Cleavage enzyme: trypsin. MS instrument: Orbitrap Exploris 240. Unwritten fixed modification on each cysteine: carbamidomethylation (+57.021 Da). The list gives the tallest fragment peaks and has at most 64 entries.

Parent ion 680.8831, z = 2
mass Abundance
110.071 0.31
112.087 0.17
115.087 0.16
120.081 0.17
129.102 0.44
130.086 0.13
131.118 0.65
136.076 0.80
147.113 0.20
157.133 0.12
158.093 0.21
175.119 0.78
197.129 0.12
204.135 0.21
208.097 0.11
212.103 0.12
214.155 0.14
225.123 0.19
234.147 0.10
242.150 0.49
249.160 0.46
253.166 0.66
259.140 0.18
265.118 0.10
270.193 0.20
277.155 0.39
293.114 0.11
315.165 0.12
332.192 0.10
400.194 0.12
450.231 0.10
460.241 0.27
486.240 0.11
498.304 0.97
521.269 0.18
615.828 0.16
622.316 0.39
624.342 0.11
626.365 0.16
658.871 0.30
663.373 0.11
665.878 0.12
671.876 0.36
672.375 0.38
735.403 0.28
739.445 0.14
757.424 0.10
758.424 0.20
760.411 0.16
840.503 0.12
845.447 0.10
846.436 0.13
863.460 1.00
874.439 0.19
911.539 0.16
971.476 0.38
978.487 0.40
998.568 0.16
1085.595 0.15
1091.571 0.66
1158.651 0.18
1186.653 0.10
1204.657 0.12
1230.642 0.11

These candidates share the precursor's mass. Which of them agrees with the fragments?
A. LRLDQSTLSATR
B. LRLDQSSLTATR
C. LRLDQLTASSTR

It is C, LRLDQLTASSTR. Counting the matched b and y ions gives 11 for A, 11 for B and 18 for C.

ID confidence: high
Assignments:
- 175.119: y1
- 450.231: y4
- 521.269: y5
- 622.316: y6
- 735.403: y7
- 863.460: y8
- 978.487: y9
- 1091.571: y10
- 624.342: y11^2
- 270.193: b2
- 498.304: b4
- 626.365: b5
- 739.445: b6
- 840.503: b7
- 911.539: b8
- 998.568: b9
- 1085.595: b10
- 1186.653: b11
- 158.093: y1-NH3
- 259.140: y2-NH3
- 845.447: y8-H2O
- 846.436: y8-NH3
- 1230.642: y11-NH3
- 615.828: y11-NH3^2
- 253.166: b2-NH3
- 1158.651: a11
- 671.876: precursor-H2O^2
- 672.375: precursor-NH3^2
- 214.155: int QL-CO
- 242.150: int QL
- 112.087: imm(R-NH3)